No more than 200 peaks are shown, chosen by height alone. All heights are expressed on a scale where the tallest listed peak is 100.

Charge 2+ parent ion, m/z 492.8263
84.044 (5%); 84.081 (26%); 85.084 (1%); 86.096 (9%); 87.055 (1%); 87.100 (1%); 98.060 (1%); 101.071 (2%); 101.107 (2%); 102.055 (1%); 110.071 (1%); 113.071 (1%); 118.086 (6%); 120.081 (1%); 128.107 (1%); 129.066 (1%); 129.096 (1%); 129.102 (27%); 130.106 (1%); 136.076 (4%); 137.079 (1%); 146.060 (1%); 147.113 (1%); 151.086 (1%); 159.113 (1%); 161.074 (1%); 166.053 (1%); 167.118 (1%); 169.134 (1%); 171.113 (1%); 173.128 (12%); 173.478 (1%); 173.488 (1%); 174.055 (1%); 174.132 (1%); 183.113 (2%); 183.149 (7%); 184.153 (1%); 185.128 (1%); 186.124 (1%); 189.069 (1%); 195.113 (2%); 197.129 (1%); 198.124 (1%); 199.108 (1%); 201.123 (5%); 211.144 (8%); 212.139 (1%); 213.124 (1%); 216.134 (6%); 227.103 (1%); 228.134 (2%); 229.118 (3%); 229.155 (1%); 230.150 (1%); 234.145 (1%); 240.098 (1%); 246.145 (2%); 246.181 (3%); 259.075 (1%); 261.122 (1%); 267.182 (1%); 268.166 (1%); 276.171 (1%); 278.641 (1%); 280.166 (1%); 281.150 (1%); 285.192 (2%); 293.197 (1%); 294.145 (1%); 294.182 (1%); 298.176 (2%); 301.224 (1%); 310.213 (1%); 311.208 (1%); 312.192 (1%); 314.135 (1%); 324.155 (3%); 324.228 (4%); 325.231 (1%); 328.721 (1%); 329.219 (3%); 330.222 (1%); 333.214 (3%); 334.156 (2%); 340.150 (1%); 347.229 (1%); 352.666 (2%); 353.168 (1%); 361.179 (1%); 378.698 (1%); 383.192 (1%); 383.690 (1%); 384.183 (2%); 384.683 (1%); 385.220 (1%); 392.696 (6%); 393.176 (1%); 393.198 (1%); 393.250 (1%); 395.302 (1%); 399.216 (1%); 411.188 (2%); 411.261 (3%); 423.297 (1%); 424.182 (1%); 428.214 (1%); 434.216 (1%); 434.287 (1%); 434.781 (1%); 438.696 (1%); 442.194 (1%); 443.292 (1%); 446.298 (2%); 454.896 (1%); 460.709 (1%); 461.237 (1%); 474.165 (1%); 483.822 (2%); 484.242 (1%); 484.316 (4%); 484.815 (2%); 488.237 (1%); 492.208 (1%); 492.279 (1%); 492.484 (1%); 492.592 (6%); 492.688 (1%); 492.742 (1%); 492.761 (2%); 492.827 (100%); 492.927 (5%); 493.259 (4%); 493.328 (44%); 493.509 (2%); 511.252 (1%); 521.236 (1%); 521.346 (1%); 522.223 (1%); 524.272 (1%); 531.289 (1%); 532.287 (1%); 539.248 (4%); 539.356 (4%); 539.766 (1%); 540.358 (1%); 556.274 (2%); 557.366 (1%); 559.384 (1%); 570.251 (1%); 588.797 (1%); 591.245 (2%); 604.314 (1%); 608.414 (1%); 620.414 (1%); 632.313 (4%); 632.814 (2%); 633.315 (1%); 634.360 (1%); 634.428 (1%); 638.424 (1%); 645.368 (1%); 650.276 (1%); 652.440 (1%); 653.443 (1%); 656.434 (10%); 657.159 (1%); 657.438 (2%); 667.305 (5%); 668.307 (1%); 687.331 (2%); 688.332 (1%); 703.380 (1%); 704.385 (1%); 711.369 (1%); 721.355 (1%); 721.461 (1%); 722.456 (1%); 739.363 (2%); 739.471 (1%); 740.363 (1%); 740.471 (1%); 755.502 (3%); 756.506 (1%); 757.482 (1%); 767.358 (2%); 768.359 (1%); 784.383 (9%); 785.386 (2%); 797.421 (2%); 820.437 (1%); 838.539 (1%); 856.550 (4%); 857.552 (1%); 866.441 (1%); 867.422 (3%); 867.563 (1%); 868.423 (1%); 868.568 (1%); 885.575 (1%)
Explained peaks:
118.086	y1
246.181	y2
333.214	y3
446.298	y4
559.384	y5
656.434	y6
328.721	y6++
755.502	y7
856.550	y8
230.150	b2
329.219	b3
539.356	b5
652.440	b6
739.471	b7
867.563	b8
434.287	b8++
229.155	y2-NH3
638.424	y6-H2O
838.539	y8-H2O
212.139	b2-H2O
213.124	b2-NH3
311.208	b3-H2O
312.192	b3-NH3
521.346	b5-H2O
634.428	b6-H2O
721.461	b7-H2O
101.107	a1
301.224	a3
483.822	precursor-H2O++
484.316	precursor-NH3++
492.827	precursor++
310.213	internal-VPL
324.228	internal-PLL
411.261	internal-TVPL
423.297	internal-VPLL
84.081	imm(K-NH3)
86.096	imm(L/I)
85.084	imm(K-NH3) M+1
87.100	imm(L/I) M+1
325.231	internal-PLL M+1
330.222	b3 M+1
484.815	precursor-NH3++ M+1
493.328	precursor++ M+1
540.358	b5 M+1
653.443	b6 M+1
657.438	y6 M+1
740.471	b7 M+1
756.506	y7 M+1
857.552	y8 M+1
868.568	b8 M+1
Peptide matches: {"KTVPLLSKV": 0.99}
Modifications: none
Monoisotopic mass: 983.6379 Da
Precursor mass error: +0.1 ppm
Share of listed intensity explained: 52%
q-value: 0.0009
Protein match: Rac GTPase-activating protein 1 (RACGAP1, Q9H0H5)
Measured neutral mass: 983.638 Da
Residues the ladder does not order: none
Probable co-eluting peptide: SLPPESQQV, charge 2, m/z 492.75; its peaks: b2 201.123, y2 246.145, b3 298.176, y4 461.237, b5 524.272, y6 687.331, b7 739.363, y7 784.383, b8 867.422

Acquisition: The sample derives from Homo sapiens. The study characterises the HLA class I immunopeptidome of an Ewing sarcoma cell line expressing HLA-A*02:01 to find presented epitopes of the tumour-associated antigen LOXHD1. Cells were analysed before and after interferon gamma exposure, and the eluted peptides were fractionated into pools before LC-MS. Experimental condition: run type: fraction series; strain: SK-N-MC expressing HLA-A*02:01; material: cells; health: Ewing sarcoma; treatment: interferon gamma; dose: 100 IU/mL; time: 24 h; extract: HLA class I peptides (bb7.2 immunoprecipitation); fraction: 10. Protease: none. Precursors were fragmented using HCD; instrument: Orbitrap Fusion.